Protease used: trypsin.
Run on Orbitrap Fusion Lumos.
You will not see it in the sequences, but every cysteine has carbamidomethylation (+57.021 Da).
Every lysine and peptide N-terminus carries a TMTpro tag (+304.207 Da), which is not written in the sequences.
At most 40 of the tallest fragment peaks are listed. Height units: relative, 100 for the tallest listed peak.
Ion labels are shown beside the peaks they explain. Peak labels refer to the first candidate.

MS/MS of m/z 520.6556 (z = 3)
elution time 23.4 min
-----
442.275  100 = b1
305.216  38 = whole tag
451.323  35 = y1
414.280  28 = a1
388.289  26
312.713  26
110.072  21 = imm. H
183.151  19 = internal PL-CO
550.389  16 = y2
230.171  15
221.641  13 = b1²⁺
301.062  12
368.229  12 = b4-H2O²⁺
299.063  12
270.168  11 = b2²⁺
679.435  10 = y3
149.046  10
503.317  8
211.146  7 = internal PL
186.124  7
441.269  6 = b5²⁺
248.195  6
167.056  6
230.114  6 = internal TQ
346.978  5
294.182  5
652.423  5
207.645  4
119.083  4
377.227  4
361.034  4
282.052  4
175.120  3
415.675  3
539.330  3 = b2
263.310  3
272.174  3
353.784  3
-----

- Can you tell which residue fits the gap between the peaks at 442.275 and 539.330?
  The gap amounts to 97.055; the matching residue is proline (P) at residue mass 97.053.

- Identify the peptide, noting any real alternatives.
  HPLTQEVK
Probability: 99%
Could also be: none

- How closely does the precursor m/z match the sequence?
  From the calculated m/z, 520.6516, an error of +7.8 ppm follows.

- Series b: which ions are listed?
  b1, b2 and b5.

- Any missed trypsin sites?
  No, none.